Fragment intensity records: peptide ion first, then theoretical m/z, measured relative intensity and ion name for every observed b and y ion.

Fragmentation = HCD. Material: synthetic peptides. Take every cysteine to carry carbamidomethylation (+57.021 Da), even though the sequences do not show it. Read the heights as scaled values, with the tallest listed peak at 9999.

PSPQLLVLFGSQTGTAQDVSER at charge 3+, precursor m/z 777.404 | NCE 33
962.454; 9999 <y9> / 1063.501; 7465 <y10> /
636.372; 5405 <b6> / 735.440; 4812 <b7> /
804.385; 4257 <y7> / 733.348; 4177 <y6> /
391.194; 3742 <y3> / 490.262; 3610 <y4> /
175.119; 3525 <y1> / 605.289; 3322 <y5> /
523.287; 3213 <b5> / 905.432; 2922 <y8> /
1335.614; 2915 <y13> / 848.524; 2376 <b8> /
410.203; 1806 <b4> / 185.092; 906 <b2> /
1191.560; 766 <y11> / 1482.682; 677 <y14> /
995.592; 580 <b9> / 1278.592; 464 <y12> /
1052.614; 370 <b10> / 304.162; 324 <y2> /
282.145; 284 <b3>

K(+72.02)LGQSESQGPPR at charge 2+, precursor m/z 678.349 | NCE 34
175.119; 9999 <y1> / 1042.491; 8193 <y10> /
1181.580; 6279 <b11> / 857.411; 2932 <y8> /
1155.575; 1667 <y11> / 641.337; 1334 <y6> /
426.246; 1027 <y4> / 985.470; 897 <y9> /
371.229; 784 <b3> / 314.207; 773 <b2> /
770.379; 617 <y7> / 369.224; 528 <y3> /
591.293; 475 <b11(2+)> / 272.172; 313 <y2> /
493.239; 183 <y9(2+)>

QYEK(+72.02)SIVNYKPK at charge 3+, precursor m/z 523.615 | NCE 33
649.367; 9999 <y5> / 748.435; 7900 <y6> /
244.166; 5971 <y2> / 535.324; 2881 <y4> /
372.261; 2192 <y3> / 147.113; 1549 <y1> /
948.551; 1496 <y8> / 708.320; 1377 <b5> /
374.721; 1192 <y6(2+)> / 421.172; 1135 <b3> /
574.837; 1041 <y9(2+)> / 861.519; 871 <y7> /
621.288; 838 <b4> / 474.779; 797 <y8(2+)> /
325.187; 768 <y5(2+)> / 292.129; 556 <b2> /
821.404; 321 <b6> / 354.664; 271 <b5(2+)> /
639.359; 248 <y10(2+)> / 311.148; 236 <b4(2+)> /
268.166; 191 <y4(2+)> / 720.890; 118 <y11(2+)> /
920.472; 110 <b7>

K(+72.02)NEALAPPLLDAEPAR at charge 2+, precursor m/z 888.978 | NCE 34
1078.589; 9999 <y10> / 1149.626; 3435 <y11> /
543.289; 2040 <y5> / 315.166; 2010 <b2> /
444.209; 1888 <b3> / 1262.710; 1448 <y12> /
343.209; 1398 <y3> / 515.246; 1210 <b4> /
981.536; 928 <y9> / 175.119; 807 <y1> /
539.798; 771 <y10(2+)> / 1333.747; 700 <y13> /
1462.790; 413 <y14> / 658.315; 387 <y6> /
628.330; 365 <b5> / 771.400; 301 <y7> /
699.367; 199 <b6> / 884.484; 166 <y8> /
491.272; 105 <y9(2+)> / 246.156; 78 <y2> /
472.251; 77 <y4>

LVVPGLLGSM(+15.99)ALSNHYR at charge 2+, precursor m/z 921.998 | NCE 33
213.160; 9999 <b2> / 175.119; 2096 <y1> /
1151.526; 1703 <y10> / 338.182; 1682 <y2> /
766.388; 1571 <y14(2+)> / 676.316; 1407 <y5> /
1531.769; 1014 <y14> / 860.437; 721 <y7> /
789.400; 647 <y6> / 689.351; 595 <y12(2+)> /
589.284; 578 <y4> / 312.228; 408 <b3>

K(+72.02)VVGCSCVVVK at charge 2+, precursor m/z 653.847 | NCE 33
300.192; 9999 <b2> / 399.260; 2793 <b3> /
246.181; 2037 <y2> / 345.250; 2012 <y3> /
147.113; 1992 <y1> / 444.318; 1047 <y4> /
456.282; 279 <b4>

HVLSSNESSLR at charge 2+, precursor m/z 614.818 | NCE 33
992.501; 9999 <y9> / 237.135; 4714 <b2> /
1091.569; 2702 <y10> / 879.417; 2492 <y8> /
175.119; 772 <y1> / 792.385; 638 <y7> /
462.267; 385 <y4> / 350.219; 374 <b3> /
705.353; 233 <y6> / 437.251; 188 <b4>

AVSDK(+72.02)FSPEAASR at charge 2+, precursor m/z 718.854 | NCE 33
717.353; 9999 <y7> / 864.421; 9774 <y8> /
630.321; 7026 <y6> / 175.119; 5258 <y1> /
1266.596; 4311 <y11> / 171.113; 2590 <b2> /
1064.537; 1981 <y9> / 1175.558; 1739 <b11> /
404.225; 1590 <y4> / 1179.564; 1512 <y10> /
258.145; 1470 <b3> / 333.188; 1168 <y3> /
359.180; 810 <y7(2+)> / 262.151; 721 <y2> /
573.288; 653 <b5> / 533.268; 627 <y5> /
588.283; 588 <b11(2+)> / 532.772; 536 <y9(2+)>

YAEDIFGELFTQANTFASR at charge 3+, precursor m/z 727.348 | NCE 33
766.384; 9999 <y7> / 695.347; 7616 <y6> /
995.490; 7524 <y9> / 894.443; 6137 <y8> /
235.108; 3347 <b2> / 1142.559; 3220 <y10> /
480.257; 2900 <y4> / 479.177; 2883 <b4> /
581.304; 2793 <y5> / 925.394; 2363 <b8> /
333.188; 2284 <y3> / 175.119; 1402 <y1> /
1038.478; 1186 <b9> / 592.261; 1178 <b5> /
262.151; 984 <y2> / 364.150; 798 <b3> /
796.351; 628 <b7> / 1255.643; 610 <y11> /
739.330; 572 <b6> / 1441.707; 338 <y13> /
1185.546; 220 <b10> / 1588.775; 164 <y14> /
447.725; 119 <y8(2+)> / 240.632; 97 <y4(2+)>

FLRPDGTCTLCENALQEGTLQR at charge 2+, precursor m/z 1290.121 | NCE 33
629.341; 9999 <b5> / 1950.901; 4321 <y17> /
175.119; 2568 <y1> / 574.331; 2539 <y5> /
417.261; 2478 <b3> / 1129.596; 1588 <y10> /
1418.669; 900 <y12> / 1450.645; 881 <b12>

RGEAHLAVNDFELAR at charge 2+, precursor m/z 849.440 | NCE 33
635.351; 9999 <y5> / 1063.528; 8808 <b10> /
175.119; 6786 <y1> / 670.323; 3969 <b12(2+)> /
359.240; 3423 <y3> / 1034.526; 3239 <y9> /
532.268; 3088 <b10(2+)> / 1339.639; 2622 <b12> /
1147.611; 2075 <y10> / 343.172; 1821 <b3> /
1541.771; 1626 <y14> / 1523.760; 1575 <b14> /
1355.707; 1398 <y12> / 664.353; 1146 <b6> /
1284.670; 1128 <y11> / 735.390; 1122 <b7> /
551.268; 1055 <b5> / 834.458; 875 <b8> /
963.489; 832 <y8> / 368.198; 809 <b7(2+)> /
1452.723; 803 <b13> / 864.421; 774 <y7> /
488.283; 669 <y4> / 605.802; 658 <b11(2+)> /
246.156; 626 <y2> / 948.501; 621 <b9> /
1210.596; 584 <b11> / 414.210; 458 <b4> /
762.384; 425 <b14(2+)> / 750.378; 423 <y6> /
771.389; 404 <y14(2+)> / 642.838; 370 <y11(2+)> /
417.733; 356 <b8(2+)> / 1484.749; 302 <y13>

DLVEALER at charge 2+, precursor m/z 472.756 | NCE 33
617.325; 9999 <y5> / 716.394; 7377 <y6> /
229.118; 6166 <b2> / 488.283; 5268 <y4> /
175.119; 5009 <y1> / 417.246; 1043 <y3> /
304.162; 696 <y2> / 328.187; 412 <b3>

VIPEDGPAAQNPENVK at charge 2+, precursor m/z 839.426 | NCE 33
733.350; 9999 <y14(2+)> / 586.320; 5493 <y5> /
1239.596; 4548 <y12> / 1124.569; 4377 <y11> /
1067.548; 3769 <y10> / 899.458; 2798 <y8> /
700.362; 2734 <y6> / 1465.692; 2654 <y14> /
828.421; 2475 <y7> / 360.224; 1507 <y3> /
147.113; 1501 <y1> / 1368.639; 1288 <y13> /
246.181; 986 <y2> / 534.278; 911 <y10(2+)> /
970.495; 867 <y9> / 213.160; 735 <b2> /
789.892; 348 <y15(2+)> / 489.267; 318 <y4> /
562.788; 291 <y11(2+)> / 684.823; 182 <y13(2+)> /
310.213; 104 <b3> / 611.304; 102 <b6>